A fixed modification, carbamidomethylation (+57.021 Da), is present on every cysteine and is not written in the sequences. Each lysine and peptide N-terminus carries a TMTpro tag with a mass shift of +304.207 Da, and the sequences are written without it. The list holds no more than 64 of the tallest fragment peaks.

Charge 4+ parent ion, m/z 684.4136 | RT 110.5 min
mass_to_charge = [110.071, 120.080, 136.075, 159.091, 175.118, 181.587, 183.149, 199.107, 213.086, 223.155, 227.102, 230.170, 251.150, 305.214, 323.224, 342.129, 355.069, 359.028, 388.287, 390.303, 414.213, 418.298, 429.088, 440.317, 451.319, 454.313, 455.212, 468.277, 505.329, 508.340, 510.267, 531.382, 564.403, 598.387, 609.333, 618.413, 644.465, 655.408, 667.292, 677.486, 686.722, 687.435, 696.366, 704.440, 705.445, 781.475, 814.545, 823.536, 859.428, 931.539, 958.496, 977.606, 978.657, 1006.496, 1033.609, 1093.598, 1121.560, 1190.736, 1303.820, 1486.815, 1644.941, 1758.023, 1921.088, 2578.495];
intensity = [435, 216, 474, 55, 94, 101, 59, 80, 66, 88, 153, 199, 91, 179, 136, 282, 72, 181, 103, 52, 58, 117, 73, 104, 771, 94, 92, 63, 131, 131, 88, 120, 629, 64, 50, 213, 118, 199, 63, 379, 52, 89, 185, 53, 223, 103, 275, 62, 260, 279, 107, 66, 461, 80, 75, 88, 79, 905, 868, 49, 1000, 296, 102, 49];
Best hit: KGLAPDLPEDLYHLIK (very high, 99%)
Mods: only the fixed ones; Intensity explained: 64%; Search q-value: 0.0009; Organism: Mus musculus; Neutral mass: 2733.625 Da; Specificity: one end was not made by the enzyme; Residues whose order the peaks leave open: K1-L3, P5-D6, P8-D10
Annotated peaks:
110.071	imm H
136.075	imm Y
199.107	internal PE-CO
213.086	internal PD
223.155	internal HL-CO
227.102	internal PE
251.150	internal HL
305.214	intact tag
342.129	internal PED
414.213	internal LYH
451.319	y1
454.313	b3^2
455.212	internal DLPE
564.403	y2
667.292	internal PDLPED
677.486	y3
686.722	b13^3
814.545	y4
977.606	y5
978.657	b4
1190.736	b6
1303.820	b7
1644.941	b10
1758.023	b11
1921.088	b12

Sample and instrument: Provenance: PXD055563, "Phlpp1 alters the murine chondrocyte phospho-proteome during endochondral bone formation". This sample is of Mus musculus origin. Experimental condition: material: chondrocytes; extract: total protein (unenriched); fraction: 02. Digestion enzyme: trypsin. Data acquired on Orbitrap Fusion Lumos.